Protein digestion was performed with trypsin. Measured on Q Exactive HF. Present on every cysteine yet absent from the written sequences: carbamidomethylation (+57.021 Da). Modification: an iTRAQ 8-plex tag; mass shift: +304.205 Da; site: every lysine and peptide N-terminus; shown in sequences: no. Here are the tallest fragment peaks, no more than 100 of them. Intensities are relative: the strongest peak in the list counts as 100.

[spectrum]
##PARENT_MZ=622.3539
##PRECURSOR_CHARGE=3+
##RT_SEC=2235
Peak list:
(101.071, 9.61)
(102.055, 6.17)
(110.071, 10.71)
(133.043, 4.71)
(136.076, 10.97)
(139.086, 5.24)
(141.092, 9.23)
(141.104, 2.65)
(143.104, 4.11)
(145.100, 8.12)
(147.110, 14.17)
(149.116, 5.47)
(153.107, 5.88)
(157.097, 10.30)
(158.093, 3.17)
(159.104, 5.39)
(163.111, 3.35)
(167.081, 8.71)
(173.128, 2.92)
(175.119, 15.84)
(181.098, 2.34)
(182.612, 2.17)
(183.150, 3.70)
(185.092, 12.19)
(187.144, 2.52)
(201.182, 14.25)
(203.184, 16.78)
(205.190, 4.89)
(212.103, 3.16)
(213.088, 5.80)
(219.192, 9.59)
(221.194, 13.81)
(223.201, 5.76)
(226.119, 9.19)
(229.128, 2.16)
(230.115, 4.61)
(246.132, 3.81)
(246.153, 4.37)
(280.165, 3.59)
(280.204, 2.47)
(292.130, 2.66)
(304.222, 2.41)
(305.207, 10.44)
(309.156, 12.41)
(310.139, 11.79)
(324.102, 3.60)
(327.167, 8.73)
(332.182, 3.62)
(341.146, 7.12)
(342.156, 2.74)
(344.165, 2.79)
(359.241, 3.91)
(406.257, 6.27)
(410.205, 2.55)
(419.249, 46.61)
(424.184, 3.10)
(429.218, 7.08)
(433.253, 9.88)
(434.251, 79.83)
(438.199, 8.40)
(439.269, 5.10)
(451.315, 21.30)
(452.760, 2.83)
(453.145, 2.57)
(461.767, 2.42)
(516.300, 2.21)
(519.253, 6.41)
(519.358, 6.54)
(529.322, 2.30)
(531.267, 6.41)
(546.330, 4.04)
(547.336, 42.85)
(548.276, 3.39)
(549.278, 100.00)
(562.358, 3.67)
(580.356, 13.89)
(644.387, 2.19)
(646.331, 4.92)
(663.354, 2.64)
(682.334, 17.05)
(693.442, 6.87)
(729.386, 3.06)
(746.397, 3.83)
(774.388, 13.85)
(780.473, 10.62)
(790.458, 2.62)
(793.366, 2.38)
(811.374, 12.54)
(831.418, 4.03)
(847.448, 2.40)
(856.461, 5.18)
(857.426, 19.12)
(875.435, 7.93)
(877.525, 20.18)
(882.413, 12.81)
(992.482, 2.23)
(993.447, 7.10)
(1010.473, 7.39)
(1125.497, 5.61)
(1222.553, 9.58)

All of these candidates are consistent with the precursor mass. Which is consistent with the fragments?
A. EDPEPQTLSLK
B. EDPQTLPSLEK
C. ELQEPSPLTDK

Chosen: B (EDPQTLPSLEK).

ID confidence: near certain
Fragment assignments: 451.315 = y1, 580.356 = y2, 693.442 = y3, 780.473 = y4, 877.525 = y5, 439.269 = y5²⁺, 546.330 = y7²⁺, 434.251 = b1, 549.278 = b2, 646.331 = b3, 774.388 = b4, 875.435 = b5, 531.267 = b2-H2O, 857.426 = b5-H2O, 406.257 = a1, 746.397 = a4, 101.071 = imm(Q), 102.055 = imm(E)
Likely interfering peptide: ELPPDQAEYCIAR/3 at m/z 622.65, with 175.119 = y1, 246.153 = y2, 359.241 = y3, 547.336 = b2, 644.387 = b3, 682.334 = y5, 811.374 = y6, 856.461 = b5, 882.413 = y7, 1125.497 = y9